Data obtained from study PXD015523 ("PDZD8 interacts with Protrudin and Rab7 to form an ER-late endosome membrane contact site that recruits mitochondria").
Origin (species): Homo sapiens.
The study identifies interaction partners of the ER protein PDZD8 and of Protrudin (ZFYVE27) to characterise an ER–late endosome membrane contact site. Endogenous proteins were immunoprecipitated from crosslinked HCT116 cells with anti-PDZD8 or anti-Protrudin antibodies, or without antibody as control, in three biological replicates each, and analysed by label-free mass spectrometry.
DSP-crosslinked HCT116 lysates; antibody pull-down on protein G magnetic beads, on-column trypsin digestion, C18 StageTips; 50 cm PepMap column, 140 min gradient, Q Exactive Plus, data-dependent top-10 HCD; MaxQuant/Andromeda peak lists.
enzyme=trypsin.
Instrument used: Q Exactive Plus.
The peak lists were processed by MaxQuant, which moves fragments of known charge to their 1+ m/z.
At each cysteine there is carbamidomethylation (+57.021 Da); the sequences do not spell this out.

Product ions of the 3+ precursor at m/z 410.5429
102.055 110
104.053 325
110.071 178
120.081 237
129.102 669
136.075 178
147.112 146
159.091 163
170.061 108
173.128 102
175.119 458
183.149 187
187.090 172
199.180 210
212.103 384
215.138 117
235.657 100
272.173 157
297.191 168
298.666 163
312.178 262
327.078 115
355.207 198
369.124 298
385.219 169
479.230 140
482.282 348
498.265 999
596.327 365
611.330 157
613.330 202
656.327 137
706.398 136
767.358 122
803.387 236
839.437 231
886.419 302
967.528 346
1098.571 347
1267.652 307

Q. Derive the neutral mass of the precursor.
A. M = (m/z − 1.00728) × 3 = 1228.607 Da.

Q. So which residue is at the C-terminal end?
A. R, that is, arginine.

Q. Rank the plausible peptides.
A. MMKDLEGLHR, 99%

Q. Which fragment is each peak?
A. 175.119 (y1), 312.178 (y2), 482.282 (y4), 611.330 (y5), 839.437 (y7), 967.528 (y8), 1098.571 (y9), 706.398 (y6-H2O), 187.090 (b3-H2O(2+)), 102.055 (Imm-E), 104.053 (Imm-M), 110.071 (Imm-H)